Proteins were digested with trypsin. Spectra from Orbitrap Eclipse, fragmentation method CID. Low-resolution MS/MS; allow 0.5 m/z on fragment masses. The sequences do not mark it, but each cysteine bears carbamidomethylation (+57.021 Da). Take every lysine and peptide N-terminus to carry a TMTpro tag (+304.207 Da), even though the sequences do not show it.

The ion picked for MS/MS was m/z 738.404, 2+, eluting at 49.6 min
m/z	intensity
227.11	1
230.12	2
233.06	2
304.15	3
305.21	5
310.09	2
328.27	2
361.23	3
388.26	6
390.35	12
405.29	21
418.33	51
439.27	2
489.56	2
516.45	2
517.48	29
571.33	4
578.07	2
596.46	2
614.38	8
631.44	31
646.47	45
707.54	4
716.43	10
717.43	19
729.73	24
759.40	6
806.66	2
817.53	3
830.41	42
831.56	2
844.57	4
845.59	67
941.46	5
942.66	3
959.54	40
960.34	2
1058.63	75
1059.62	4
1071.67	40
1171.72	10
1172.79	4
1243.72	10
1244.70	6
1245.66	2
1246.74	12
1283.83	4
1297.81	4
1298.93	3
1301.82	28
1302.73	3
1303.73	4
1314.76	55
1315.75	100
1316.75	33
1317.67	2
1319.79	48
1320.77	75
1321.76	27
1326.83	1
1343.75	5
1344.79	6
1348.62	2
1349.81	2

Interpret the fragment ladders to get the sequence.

A precursor at m/z 738.404 with charge 2+ means a neutral mass of 1474.793 Da.

y series, reading in from the C-terminus, initial value water plus a proton (19.018):
y2 304.15: +285.13 = a gap that could be E + R, or V + W
y3 405.29: +101.14 = T
y5 631.44: +226.15 = a gap that could be E + P, or L/I + L/I
y6 759.40: +127.96 = Q
y7 830.41: +71.01 = A
y8 959.54: +129.13 = E
y9 1058.63: +99.09 = V
From the last y ion to the whole peptide (MH+): 417.17 = L/I with the terminal +304.21

b ions read from the N-terminal end; the starting point is a proton (1.007):
b1 418.33: +417.32 = L/I with the terminal +304.21
b2 517.48: +99.15 = V
b3 646.47: +128.99 = E
b4 717.43: +70.96 = A
b5 845.59: +128.16 = Q
b6 942.66: +97.07 = P
b7 1071.67: +129.01 = E
b9 1301.82: +230.15 = a gap that could be D + D, or E + T, or M + V
What remains between the final b ion and the whole peptide (MH+, less water)? 155.97 = R

From b 1301.82, y 304.15 and the neutral mass: 129.16 = E

Assigned peptide LVEAQPETER, theoretical mass 1474.795 Da. The masses do not tell L from I, so that choice is not read from the ladders.

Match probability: 99%
Peak labels: 304.15 y2+, 405.29 y3+, 631.44 y5+, 759.40 y6+, 830.41 y7+, 959.54 y8+, 1058.63 y9+, 418.33 b1+, 517.48 b2+, 646.47 b3+, 717.43 b4+, 845.59 b5+, 942.66 b6+, 1071.67 b7+, 1301.82 b9+, 388.26 y3-NH3+, 516.45 y4-H2O+, 614.38 y5-NH3+, 941.46 y8-H2O+, 1283.83 b9-H2O+, 390.35 a1+, 817.53 a5+, 729.73 p-H2O++, 831.56 y7+ 13C, 1059.62 y9+ 13C, 1302.73 b9+ 13C